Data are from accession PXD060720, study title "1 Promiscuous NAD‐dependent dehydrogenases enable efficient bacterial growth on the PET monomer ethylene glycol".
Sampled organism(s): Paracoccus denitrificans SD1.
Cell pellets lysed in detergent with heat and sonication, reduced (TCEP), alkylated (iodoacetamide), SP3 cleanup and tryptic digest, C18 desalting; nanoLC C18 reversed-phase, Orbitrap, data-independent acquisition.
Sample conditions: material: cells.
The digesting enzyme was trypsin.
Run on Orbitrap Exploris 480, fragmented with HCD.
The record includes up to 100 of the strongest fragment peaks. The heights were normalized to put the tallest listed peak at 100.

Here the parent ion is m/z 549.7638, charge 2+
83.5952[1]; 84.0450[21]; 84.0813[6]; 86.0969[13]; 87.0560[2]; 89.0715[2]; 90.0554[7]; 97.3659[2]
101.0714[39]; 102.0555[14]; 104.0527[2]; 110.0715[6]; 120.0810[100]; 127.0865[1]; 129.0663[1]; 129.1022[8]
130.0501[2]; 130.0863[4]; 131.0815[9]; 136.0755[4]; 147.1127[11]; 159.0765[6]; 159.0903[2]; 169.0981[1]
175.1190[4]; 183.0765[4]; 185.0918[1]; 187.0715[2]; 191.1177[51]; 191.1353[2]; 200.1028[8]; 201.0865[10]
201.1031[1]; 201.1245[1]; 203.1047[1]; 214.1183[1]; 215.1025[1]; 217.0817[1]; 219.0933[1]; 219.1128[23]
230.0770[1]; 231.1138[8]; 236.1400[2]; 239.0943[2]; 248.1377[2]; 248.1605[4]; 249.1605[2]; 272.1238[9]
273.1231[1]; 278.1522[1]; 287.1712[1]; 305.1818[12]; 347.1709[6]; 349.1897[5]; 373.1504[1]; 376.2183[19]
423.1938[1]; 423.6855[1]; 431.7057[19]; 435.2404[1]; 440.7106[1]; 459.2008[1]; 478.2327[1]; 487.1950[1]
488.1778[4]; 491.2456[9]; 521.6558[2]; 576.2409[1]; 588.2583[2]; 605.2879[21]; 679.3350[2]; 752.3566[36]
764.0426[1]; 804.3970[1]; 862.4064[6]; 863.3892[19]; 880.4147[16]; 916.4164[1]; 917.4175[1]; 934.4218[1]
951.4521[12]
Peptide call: FAQFNDAGTK (99%)
Modified residues: none | Chemical formula: C49H71N13O16 | Error: -1.0 ppm | Backbone bonds with an ion: 9 of 9 | Organism: Paracoccus denitrificans | Precursor neutral mass: 1097.513 Da
Fragment matches: 147.1127 is y1; 248.1605 is y2; 305.1818 is y3; 376.2183 is y4; 491.2456 is y5; 605.2879 is y6; 752.3566 is y7; 880.4147 is y8; 440.7106 is y8++; 951.4521 is y9; 219.1128 is b2; 347.1709 is b3; 129.1022 is y1-H2O; 130.0863 is y1-NH3; 287.1712 is y3-H2O; 588.2583 is y6-NH3; 862.4064 is y8-H2O; 863.3892 is y8-NH3; 431.7057 is y8-H2O++; 201.1031 is b2-H2O; 191.1177 is a2; 129.0663 is int. AG; 131.0815 is int. GT-CO; 159.0765 is int. GT; 187.0715 is int. DA; 200.1028 is int. AQ; 230.0770 is int. ND; 84.0450 is immonium Q-NH3; 84.0813 is immonium K-NH3; 87.0560 is immonium N; 101.0714 is immonium Q; 120.0810 is immonium F